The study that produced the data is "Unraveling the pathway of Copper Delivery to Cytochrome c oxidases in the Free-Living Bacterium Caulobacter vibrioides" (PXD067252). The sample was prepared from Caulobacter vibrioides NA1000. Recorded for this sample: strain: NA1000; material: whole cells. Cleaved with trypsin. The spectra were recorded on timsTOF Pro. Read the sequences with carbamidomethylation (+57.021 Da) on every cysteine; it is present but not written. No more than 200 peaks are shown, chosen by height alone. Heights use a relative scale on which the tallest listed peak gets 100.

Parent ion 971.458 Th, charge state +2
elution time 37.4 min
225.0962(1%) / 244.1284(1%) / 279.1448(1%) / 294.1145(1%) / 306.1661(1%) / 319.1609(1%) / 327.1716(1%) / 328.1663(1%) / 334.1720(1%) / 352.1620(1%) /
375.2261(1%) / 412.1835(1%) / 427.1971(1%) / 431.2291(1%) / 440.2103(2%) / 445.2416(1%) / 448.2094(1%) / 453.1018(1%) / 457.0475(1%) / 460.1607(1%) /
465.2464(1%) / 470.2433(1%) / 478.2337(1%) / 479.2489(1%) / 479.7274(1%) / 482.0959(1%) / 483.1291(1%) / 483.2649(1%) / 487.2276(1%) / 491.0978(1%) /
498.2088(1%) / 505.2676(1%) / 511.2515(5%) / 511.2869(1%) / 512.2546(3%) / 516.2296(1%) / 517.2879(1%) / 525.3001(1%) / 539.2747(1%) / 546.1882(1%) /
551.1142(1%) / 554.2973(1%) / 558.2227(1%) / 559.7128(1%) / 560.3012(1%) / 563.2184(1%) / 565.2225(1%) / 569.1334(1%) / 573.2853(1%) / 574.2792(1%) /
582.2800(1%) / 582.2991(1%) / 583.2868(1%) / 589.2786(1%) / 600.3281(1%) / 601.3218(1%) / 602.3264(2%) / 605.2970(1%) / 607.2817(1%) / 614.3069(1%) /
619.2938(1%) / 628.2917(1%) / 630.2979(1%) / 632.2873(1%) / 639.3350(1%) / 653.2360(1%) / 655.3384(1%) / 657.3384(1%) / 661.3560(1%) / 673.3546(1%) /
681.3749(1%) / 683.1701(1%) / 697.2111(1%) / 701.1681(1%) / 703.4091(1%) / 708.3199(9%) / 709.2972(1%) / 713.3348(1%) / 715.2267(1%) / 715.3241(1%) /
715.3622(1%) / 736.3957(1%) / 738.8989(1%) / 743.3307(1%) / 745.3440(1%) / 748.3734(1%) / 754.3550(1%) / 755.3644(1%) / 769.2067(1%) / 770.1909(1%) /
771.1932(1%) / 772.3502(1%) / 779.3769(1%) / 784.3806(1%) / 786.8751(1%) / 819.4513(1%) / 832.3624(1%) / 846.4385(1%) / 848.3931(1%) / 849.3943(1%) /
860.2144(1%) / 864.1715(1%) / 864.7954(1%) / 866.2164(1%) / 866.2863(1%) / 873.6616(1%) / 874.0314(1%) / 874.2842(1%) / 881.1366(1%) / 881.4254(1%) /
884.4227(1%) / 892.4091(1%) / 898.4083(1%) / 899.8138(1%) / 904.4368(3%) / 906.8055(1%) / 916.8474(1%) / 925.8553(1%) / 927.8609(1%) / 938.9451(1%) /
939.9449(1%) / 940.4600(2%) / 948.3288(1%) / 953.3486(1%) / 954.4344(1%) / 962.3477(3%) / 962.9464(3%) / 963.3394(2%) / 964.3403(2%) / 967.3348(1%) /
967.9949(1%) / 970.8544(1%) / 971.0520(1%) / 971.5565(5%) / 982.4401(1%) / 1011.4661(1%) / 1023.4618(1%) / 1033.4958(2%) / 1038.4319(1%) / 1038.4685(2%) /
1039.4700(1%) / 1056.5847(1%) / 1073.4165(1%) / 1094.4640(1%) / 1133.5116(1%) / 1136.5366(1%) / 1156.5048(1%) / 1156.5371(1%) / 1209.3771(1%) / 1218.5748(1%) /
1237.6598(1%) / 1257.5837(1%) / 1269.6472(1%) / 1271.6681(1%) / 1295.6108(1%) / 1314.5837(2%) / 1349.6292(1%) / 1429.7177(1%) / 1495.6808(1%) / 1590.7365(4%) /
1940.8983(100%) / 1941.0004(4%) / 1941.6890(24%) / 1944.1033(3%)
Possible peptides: {"FGFYLGSHEPVPYEGDK": "probable, 90%"}
Formula: C92H124N20O27
Matched intensity: 11%
Bond coverage: 9 of 16
From protein: Glutamate--cysteine ligase (CCNA_03527, A0A0H3CDJ0)
Labelled peaks: 244.1284 -> y2-H2O, 319.1609 -> y3, 352.1620 -> b3, 448.2094 -> y4, 708.3199 -> y6, 754.3550 -> b7-H2O, 786.8751 -> y14-H2O(2+), 898.4083 -> b16(2+), 904.4368 -> y8, 962.9464 -> precursor-NH3(2+), 1033.4958 -> y9, 1038.4685 -> b9, 1039.4700 -> b9+i, 1257.5837 -> y11, 1314.5837 -> y12, 1590.7365 -> y14
Probably mixed in: APDAGVAMAM[Oxidation]YNLDESIR (2+, m/z 970.45): 412.1835 -> b5, 511.2515 -> b6, 1094.4640 -> b11, 1156.5371 -> y9